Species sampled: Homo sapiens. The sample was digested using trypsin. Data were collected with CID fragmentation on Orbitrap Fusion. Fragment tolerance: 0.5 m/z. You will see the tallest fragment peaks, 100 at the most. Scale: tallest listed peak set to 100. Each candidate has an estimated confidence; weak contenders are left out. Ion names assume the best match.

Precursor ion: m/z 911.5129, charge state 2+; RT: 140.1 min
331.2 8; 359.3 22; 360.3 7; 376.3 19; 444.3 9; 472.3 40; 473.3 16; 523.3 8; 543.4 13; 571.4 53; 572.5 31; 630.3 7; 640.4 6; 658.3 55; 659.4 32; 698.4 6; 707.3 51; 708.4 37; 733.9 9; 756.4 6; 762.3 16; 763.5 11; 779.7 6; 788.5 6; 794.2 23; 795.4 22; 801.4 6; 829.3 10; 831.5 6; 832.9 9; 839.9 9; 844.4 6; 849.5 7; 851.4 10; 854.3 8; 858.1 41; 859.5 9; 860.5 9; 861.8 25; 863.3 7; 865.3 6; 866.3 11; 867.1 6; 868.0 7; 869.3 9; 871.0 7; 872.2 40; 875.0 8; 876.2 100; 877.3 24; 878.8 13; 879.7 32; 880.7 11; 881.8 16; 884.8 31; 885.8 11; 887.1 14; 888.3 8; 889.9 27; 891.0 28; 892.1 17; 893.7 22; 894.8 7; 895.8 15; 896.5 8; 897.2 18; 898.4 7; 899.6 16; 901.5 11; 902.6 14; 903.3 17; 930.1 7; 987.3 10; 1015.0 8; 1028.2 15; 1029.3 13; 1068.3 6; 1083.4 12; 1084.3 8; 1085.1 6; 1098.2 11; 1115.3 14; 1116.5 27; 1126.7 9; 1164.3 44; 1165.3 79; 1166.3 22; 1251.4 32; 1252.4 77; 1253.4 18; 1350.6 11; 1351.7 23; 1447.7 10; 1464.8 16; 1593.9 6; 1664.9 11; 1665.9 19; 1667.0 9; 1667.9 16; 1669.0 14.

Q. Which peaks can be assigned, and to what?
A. 376.3 -> y1; 523.3 -> y2; 707.3 -> y4; 794.2 -> y5; 1164.3 -> y8; 1251.4 -> y9; 1350.6 -> y10; 472.3 -> b2; 571.4 -> b3; 658.3 -> b4; 1028.2 -> b7; 1115.3 -> b8; 640.4 -> b4-H2O; 897.2 -> b6-H2O; 331.2 -> a1; 444.3 -> a2; 543.4 -> a3; 630.3 -> a4; 359.3 -> b1 or y1-NH3; 902.6 -> precursor-H2O++; 473.3 -> b2 iso1; 898.4 -> b6-H2O iso1

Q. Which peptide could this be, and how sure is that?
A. (tmt)-ELVSPC(cam)LSPSFK(tmt)
Confidence: confident

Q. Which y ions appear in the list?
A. y1, y2, y4, y5, y8, y9 and y10.

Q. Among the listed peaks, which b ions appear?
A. b2, b3, b4, b7 and b8.